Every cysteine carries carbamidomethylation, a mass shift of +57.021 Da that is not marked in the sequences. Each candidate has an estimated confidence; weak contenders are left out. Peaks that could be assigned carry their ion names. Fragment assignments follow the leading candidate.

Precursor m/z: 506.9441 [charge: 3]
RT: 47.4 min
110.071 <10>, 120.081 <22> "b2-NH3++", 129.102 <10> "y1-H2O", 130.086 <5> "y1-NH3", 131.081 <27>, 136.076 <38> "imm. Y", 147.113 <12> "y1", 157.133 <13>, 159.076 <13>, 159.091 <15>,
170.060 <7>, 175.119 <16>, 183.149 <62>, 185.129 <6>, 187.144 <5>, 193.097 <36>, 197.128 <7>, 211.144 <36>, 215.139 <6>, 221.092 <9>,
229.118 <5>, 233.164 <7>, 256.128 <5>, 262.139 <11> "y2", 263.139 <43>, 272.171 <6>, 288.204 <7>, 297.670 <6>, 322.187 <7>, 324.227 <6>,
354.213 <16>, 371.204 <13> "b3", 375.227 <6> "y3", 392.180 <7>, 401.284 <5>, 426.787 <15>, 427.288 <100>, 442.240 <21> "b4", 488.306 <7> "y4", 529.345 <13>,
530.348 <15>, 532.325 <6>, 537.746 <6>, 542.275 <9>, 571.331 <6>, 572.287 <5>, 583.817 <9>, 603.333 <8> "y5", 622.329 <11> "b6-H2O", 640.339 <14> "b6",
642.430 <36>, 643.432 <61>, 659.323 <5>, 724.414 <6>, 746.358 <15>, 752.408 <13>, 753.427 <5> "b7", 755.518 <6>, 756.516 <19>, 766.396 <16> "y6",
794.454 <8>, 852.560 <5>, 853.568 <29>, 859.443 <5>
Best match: RVDAPTIYDLIDK
Est. probability: 0.99
Modified residues: none; Monoisotopic mass: 1517.8090 Da; Share of listed intensity explained: 20%; Cleavages seen: 9 of 12; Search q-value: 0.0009

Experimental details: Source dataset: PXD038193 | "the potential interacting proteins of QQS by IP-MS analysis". The material is from Arabidopsis thaliana. Conditions of this sample: material: anthers; time: flower stage 12-15; genotype: QQS overexpression (35S:QQS-Flag); extract: anti-FLAG immunoprecipitation. The proteins were cleaved with trypsin. Which instrument and fragmentation? LTQ and HCD.